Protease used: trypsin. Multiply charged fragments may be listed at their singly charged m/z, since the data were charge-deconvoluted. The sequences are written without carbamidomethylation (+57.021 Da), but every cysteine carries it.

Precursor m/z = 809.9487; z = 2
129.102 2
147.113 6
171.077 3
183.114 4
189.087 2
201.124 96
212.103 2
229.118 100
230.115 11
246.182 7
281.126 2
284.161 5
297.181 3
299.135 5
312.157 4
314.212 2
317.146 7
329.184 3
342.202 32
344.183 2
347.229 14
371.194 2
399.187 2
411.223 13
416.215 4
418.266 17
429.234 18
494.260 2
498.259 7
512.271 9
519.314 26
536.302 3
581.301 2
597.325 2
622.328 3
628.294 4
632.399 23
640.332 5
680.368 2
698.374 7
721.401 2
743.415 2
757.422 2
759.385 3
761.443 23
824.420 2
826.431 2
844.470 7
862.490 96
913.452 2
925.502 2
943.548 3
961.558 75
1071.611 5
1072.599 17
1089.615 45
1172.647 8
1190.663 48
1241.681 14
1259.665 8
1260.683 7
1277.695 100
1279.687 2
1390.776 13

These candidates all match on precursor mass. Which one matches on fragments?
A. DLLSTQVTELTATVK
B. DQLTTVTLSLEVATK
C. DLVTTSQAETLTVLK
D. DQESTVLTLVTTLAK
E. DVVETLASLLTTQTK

A, DLLSTQVTELTATVK.

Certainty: 0.99
Peaks accounted for: y1 = 147.11; y2 = 246.18; y3 = 347.23; y4 = 418.27; y5 = 519.31; y6 = 632.40; y7 = 761.44; y8 = 862.49; y9 = 961.56; y10 = 1089.62; y11 = 1190.66; y12 = 1277.70; y13 = 1390.78; b2 = 229.12; b3 = 342.20; b4 = 429.23; y1-18 = 129.10; y8-18 = 844.47; y9-18 = 943.55; y10-18 = 1071.61; y10-18^2+ = 536.30; y11-18 = 1172.65; b4-18 = 411.22; b5-18 = 512.27; b6-18 = 640.33; a2 = 201.12; internal-ST-18 = 171.08; internal-ST = 189.09; internal-TQ-18 = 212.10; internal-TQ = 230.12; internal-STQ-18 = 299.14; internal-STQ = 317.15; internal-TQV = 329.18; internal-TEL = 344.18; internal-STQV = 416.22